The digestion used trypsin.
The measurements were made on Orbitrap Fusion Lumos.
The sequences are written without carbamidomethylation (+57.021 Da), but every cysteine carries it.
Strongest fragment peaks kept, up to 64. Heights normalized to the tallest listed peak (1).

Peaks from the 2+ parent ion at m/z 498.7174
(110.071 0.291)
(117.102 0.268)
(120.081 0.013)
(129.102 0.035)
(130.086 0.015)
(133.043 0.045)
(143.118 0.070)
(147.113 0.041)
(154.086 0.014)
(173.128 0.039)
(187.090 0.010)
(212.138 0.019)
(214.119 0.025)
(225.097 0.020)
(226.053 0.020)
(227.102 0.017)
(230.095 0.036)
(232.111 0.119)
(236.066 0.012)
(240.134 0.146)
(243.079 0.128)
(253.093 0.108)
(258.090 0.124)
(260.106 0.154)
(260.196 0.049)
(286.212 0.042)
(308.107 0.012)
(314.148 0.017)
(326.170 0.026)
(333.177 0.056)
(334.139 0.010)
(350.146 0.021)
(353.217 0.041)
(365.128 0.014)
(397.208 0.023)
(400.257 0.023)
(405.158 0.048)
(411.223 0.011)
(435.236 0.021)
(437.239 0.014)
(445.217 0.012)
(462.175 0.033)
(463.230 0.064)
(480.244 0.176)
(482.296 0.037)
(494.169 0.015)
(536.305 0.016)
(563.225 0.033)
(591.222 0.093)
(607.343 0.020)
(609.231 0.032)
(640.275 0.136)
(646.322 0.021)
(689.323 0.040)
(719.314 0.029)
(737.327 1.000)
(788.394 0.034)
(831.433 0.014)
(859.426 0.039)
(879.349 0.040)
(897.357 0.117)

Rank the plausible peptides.
VCPCFGEK
Reliability: secure, 99%
Alternatives: -

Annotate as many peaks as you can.
147.113 (y1) | 333.177 (y3) | 480.244 (y4) | 640.275 (y5) | 737.327 (y6) | 897.357 (y7) | 260.106 (b2) | 129.102 (y1-H2O) | 130.086 (y1-NH3) | 719.314 (y6-H2O) | 879.349 (y7-H2O) | 232.111 (a2) | 230.095 (internal CP-CO) | 258.090 (internal CP) | 308.107 (internal CF) | 334.139 (internal FGE) | 365.128 (internal CFG) | 405.158 (internal PCF) | 494.169 (internal CFGE) | 591.222 (internal PCFGE) | 120.081 (imm. F) | 133.043 (imm. C(cam))

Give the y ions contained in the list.
y1, y3, y4, y5, y6 and y7.

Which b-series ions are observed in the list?
b2.

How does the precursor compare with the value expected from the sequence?
We calculate m/z 498.7175, so the error is -0.2 ppm.

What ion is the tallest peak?
At m/z 737.327 the ion is y6, which denotes the last 6 residues (PCFGEK), charge 1+.